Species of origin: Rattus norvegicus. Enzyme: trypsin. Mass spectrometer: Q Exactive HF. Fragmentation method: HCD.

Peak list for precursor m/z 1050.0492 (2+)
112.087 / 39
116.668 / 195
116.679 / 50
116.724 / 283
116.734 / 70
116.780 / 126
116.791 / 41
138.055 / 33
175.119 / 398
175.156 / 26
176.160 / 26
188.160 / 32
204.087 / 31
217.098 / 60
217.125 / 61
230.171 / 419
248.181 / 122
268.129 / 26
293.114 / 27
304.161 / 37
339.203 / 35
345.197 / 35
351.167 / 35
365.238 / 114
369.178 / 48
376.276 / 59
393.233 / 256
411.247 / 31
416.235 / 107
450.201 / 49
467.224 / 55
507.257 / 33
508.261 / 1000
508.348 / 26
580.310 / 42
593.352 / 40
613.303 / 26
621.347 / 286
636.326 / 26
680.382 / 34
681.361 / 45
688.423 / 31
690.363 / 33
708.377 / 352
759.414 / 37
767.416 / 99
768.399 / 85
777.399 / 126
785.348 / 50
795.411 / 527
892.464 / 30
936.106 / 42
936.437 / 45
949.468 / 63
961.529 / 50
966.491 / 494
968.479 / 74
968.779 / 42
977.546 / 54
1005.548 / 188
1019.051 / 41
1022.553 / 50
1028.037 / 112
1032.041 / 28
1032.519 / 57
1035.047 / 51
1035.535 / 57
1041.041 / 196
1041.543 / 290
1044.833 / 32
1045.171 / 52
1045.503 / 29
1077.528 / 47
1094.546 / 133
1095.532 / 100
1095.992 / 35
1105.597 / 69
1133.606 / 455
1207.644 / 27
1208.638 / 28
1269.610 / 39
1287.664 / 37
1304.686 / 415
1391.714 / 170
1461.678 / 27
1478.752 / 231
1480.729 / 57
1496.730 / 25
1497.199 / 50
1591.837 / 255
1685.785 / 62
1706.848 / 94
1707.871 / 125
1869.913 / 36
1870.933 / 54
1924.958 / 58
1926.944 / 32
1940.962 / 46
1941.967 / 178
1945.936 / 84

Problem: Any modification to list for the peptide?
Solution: Yes. Reportable: a TMT 6/10/11-plex tag on the N-terminus.

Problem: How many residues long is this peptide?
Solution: 16 amino acid residues.

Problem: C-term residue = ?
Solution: Arginine, written R.

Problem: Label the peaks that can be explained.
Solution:
y1 +R	175.12
y2 +E	304.16
y3 +Y	467.22
y4 +L	580.31
y5 +T	681.36
y8 +PTS	966.49
y9 +Q	1094.55
y10 +I	1207.64
y11 +P	1304.69
y12 +S	1391.71
y13 +S	1478.75
y14 +L	1591.84
y15 +D	1706.85
b1 +(tmt)-Y	393.23
b2 +D	508.26
b3 +L	621.35
b4 +S	708.38
b5 +S	795.41
b6 +P	892.46
b7 +I	1005.55
b8 +Q	1133.61
y3-NH3	450.20
y8-NH3	949.47
y9-NH3	1077.53
y11-NH3	1287.66
b4-H2O	690.36
b5-H2O	777.40
a1	365.24
a3	593.35
a4	680.38
a5	767.42
a7	977.55
parent-H2O^2	1041.04
parent-NH3^2	1041.54
internal YE	293.11
internal PIQ	339.20
immonium R-NH3	112.09
cleaved tag	230.17
y10 isotope	1208.64

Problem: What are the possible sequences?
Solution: (tmt)-YDLSSPIQPTSTLYER, 0.99

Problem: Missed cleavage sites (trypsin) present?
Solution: The peptide contains none.

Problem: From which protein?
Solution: Transmembrane protein 214 (Tmem214, A1L1L2), residues 45 to 60.

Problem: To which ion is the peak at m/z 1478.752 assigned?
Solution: m/z 1478.752 represents y13, namely the last 13 residues (SSPIQPTSTLYER), charge 1+.

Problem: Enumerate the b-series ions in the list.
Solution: b1, b2, b3, b4, b5, b6, b7 and b8.